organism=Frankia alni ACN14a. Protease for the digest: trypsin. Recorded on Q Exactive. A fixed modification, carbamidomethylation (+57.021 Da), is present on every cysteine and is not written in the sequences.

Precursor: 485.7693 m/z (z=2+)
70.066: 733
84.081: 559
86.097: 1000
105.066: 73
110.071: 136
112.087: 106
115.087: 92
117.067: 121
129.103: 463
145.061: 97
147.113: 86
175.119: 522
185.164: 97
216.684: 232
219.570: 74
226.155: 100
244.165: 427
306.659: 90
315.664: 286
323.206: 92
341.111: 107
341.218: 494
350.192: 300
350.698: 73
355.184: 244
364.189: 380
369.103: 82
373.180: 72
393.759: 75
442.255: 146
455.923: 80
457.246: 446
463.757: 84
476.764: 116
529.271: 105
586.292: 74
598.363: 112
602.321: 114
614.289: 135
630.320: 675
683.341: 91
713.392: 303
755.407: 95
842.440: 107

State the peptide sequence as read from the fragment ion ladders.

The precursor ion (m/z 485.7693, charge 2+) has a neutral mass of 969.524 Da.

From a start of water plus a proton (19.018), the y ions read from the C-terminal end:
y1 147.113: +128.095 = K
y2 244.165: +97.052 = P
y3 341.218: +97.053 = P
y5 598.363: +257.145 = a mass that would fit E + K, or R + T
y6 713.392: +115.029 = D
Whole peptide (MH+) minus the last y ion: 257.14 = a mass that would fit E + K, or R + T

b series (read from the N-terminus; start 1.007, a proton):
b2 145.061: +144.054 = a mass that would fit G + S
b 529.271: +384.210 = an unassigned stretch
b 630.320: +101.049 = T
Remaining mass between the last b ion and MH+ - H2O: 322.20 = an unassigned stretch

From b 145.061, y 713.392 and the neutral mass: 113.09 = L/I
From b 529.271, y 598.363 and the neutral mass: 156.10 = R

Combined: [144.054]LDRTPPK. These steps give only the mass of each gap. Read L as L or I.

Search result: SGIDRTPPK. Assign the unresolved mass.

SG accounts for the 144.054 gap (calc. 144.053).
Total: 969.524 Da calculated, 969.524 Da from the precursor.

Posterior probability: 99%
Peak labels: 70.066 = immonium P, 84.081 = immonium K-NH3, 86.097 = immonium L/I, 112.087 = immonium R-NH3, 117.067 = a2+, 129.103 = y1-H2O+, 145.061 = b2+, 147.113 = y1+, 226.155 = y2-H2O+, 244.165 = y2+, 306.659 = b6-H2O++, 315.664 = b6++, 323.206 = y3-H2O+, 341.218 = y3+, 355.184 = b7-H2O++, 364.189 = b7++, 373.180 = int. DRT, 442.255 = y8++, 476.764 = precursor-H2O++, 529.271 = b5+, 598.363 = y5+, 630.320 = b6+, 713.392 = y6+